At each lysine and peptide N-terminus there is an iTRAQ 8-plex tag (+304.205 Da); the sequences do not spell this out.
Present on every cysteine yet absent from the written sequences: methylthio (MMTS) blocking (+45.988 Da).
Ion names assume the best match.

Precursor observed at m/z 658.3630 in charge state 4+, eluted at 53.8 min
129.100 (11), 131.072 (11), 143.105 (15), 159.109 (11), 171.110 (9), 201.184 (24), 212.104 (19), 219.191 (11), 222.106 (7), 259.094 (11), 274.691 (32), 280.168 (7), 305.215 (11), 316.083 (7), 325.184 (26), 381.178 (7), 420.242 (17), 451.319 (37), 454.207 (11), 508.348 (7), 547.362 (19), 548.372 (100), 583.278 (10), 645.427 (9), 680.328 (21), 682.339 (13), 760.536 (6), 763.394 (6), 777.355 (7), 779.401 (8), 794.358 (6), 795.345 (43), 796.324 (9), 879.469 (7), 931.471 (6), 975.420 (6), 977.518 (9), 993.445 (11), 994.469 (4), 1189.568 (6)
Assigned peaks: 451.319 = y_1 +K, 548.372 = y_2 +P, 274.691 = y_2++, 760.536 = y_4 +VL, 420.242 = b_1 +D, 680.328 = b_3 +ME, 795.345 = b_4 +D, 993.445 = b_6 +PT, 1189.568 = b_8 +PV, 212.104 = internal-PN, 259.094 = internal-EE, 682.339 = internal-PNIEEV, 305.215 = tag ion
First choice: DMEDPTPVPNIEEVVLPK
Conf.: 90%
Also possible: -
Modifications: only the fixed ones
Calculated monoisotopic mass: 2629.4134 Da
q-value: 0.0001
From protein: SWI/SNF complex subunit SMARCC1 (SMARCC1, Q92922)
Position in protein: 370-387
Measured neutral mass: 2629.423 Da

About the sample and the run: Sample species: Homo sapiens. Sample conditions: strain: Calu-3; material: cells. Protease for the digest: trypsin. The instrument used was TripleTOF 5600.